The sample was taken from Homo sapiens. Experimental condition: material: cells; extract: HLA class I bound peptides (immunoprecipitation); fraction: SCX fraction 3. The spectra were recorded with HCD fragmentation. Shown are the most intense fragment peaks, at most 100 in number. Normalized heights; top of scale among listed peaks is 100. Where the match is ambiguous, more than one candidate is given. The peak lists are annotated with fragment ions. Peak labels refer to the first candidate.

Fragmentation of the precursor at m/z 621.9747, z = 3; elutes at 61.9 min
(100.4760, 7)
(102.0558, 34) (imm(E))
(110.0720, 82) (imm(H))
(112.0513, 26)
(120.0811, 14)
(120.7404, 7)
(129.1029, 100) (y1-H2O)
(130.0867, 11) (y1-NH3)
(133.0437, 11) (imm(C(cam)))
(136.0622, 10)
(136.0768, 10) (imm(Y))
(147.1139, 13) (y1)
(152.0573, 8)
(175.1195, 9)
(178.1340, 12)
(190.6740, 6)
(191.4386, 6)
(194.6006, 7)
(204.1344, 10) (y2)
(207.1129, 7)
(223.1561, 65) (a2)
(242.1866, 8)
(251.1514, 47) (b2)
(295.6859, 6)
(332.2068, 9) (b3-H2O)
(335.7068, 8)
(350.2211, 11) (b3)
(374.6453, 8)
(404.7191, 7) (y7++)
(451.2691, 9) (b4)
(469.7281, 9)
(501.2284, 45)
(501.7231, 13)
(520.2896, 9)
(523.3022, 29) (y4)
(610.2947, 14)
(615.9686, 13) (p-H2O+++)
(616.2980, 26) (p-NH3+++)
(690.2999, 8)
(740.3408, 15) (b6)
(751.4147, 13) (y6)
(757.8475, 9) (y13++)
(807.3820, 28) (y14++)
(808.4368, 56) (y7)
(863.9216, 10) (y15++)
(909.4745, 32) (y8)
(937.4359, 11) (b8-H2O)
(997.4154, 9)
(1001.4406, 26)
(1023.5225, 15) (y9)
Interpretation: HIVTC(+57.02)ETNTGEVYRGK (prob. 99%)
Chemical formula: C78H126N24O27S | Calculated monoisotopic mass: 1862.8945 Da | Intensity explained: 71% | Bonds covered: 12 of 15 | Protein: Small nuclear ribonucleoprotein Sm D3 (SNRPD3, P62318) | Residues: 16-31 | Protein's organism: Homo sapiens